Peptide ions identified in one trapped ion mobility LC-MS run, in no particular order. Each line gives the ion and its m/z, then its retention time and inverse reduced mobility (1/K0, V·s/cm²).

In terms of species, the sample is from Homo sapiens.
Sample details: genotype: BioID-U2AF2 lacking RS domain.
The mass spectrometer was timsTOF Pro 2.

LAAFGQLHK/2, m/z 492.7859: 41.2 min, 1/K0 0.891
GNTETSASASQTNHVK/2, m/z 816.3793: 29.2 min, 1/K0 1.119
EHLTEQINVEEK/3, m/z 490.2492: 41.2 min, 1/K0 0.829
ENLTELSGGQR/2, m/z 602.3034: 41.6 min, 1/K0 0.933
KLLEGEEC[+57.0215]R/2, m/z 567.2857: 31.3 min, 1/K0 0.946
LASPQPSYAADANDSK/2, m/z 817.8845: 40.3 min, 1/K0 1.049
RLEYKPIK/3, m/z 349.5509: 27.2 min, 1/K0 0.727
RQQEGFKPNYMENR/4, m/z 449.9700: 31.9 min, 1/K0 0.821
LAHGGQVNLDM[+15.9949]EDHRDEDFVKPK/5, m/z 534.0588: 41.1 min, 1/K0 0.865
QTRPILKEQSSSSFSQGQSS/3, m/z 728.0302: 37.2 min, 1/K0 0.908
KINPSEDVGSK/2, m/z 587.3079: 28.6 min, 1/K0 0.911
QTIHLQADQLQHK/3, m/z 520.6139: 36.2 min, 1/K0 0.851
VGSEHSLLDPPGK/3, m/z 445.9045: 42.0 min, 1/K0 0.795
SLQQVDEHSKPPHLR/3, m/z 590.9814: 32.0 min, 1/K0 0.880
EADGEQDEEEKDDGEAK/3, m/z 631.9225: 29.0 min, 1/K0 0.891
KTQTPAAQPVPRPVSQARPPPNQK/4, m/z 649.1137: 31.6 min, 1/K0 0.992
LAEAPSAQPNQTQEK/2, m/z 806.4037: 31.0 min, 1/K0 1.033
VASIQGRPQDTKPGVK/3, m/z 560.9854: 27.1 min, 1/K0 0.836
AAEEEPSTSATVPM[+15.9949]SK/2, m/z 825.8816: 35.7 min, 1/K0 1.059
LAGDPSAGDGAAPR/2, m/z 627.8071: 32.7 min, 1/K0 0.938
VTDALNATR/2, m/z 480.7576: 34.0 min, 1/K0 0.867
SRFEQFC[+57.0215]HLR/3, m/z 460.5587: 39.1 min, 1/K0 0.774
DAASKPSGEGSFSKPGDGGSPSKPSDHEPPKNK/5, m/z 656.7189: 24.7 min, 1/K0 0.958
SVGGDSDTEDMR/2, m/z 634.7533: 32.0 min, 1/K0 0.942
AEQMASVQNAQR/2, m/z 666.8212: 31.1 min, 1/K0 0.962
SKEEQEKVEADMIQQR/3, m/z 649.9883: 36.0 min, 1/K0 0.922
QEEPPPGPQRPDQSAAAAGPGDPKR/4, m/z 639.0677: 33.5 min, 1/K0 0.968
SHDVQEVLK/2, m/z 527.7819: 32.9 min, 1/K0 0.928
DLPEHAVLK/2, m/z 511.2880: 42.3 min, 1/K0 0.878
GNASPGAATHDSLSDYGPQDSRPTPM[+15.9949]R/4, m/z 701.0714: 42.0 min, 1/K0 0.941
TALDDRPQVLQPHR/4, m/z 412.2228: 41.8 min, 1/K0 0.774
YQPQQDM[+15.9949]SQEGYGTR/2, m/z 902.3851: 31.1 min, 1/K0 1.070
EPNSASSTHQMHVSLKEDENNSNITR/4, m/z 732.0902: 38.0 min, 1/K0 1.002
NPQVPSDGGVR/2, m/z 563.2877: 33.4 min, 1/K0 0.871
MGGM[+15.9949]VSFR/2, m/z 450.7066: 39.6 min, 1/K0 0.801
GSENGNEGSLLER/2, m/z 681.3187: 39.4 min, 1/K0 0.977
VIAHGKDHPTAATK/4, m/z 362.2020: 28.7 min, 1/K0 0.749
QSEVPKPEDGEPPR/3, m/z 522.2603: 32.4 min, 1/K0 0.898
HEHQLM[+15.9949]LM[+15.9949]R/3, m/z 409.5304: 26.2 min, 1/K0 0.754
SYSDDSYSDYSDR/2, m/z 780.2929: 39.6 min, 1/K0 1.020
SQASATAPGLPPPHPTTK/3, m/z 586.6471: 39.0 min, 1/K0 0.913
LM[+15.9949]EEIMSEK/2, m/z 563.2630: 41.9 min, 1/K0 0.911
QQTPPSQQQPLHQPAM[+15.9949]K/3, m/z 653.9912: 28.2 min, 1/K0 0.919
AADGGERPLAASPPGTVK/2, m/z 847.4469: 38.7 min, 1/K0 1.125
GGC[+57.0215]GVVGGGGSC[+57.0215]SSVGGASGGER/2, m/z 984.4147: 33.8 min, 1/K0 1.127